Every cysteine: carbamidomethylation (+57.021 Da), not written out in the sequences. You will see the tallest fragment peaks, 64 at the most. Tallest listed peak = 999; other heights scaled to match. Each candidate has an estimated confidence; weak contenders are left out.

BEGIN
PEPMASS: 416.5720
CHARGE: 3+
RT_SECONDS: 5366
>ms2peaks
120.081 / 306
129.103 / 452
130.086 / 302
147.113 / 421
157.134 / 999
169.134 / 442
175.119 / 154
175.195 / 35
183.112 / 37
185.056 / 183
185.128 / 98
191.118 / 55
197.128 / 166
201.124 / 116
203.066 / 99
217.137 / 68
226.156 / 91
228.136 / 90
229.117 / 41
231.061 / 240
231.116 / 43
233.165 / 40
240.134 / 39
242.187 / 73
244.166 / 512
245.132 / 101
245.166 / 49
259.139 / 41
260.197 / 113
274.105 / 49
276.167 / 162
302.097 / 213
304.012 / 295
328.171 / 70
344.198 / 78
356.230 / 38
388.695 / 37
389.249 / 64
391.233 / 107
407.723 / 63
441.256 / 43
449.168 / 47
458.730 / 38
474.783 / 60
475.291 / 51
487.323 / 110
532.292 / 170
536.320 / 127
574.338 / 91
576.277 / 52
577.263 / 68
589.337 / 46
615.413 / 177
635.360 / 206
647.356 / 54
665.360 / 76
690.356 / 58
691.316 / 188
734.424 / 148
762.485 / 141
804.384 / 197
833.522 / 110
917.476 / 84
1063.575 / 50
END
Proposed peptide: AIDDAFKNIIK (confidence 0.99)
Mods: none; Calculated mass: 1246.6921 Da; Matched intensity: 49%; Cleavages seen: 8 of 10; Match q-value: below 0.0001; Stretches of unproven order: A1-I2, N8-I9
Annotated peaks: F immonium = 120.081, y1-H2O = 129.103, y1-NH3 = 130.086, y1 = 147.113, a2 = 157.134, b2 = 185.128, y2-H2O = 242.187, y4²⁺ = 244.166, y2 = 260.197, DDA internal = 302.097, KNI internal = 356.230, DDAF internal = 449.168, y8²⁺ = 474.783, y4 = 487.323, y9²⁺ = 532.292, y5 = 615.413, y6 = 762.485, y7 = 833.522, y9 = 1063.575

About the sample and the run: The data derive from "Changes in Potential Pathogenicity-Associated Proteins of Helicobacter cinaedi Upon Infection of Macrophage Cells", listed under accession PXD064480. The sample material stems from Helicobacter cinaedi CCUG 18818 = ATCC BAA-847. Cleaved with trypsin. Instrument: Q Exactive HF.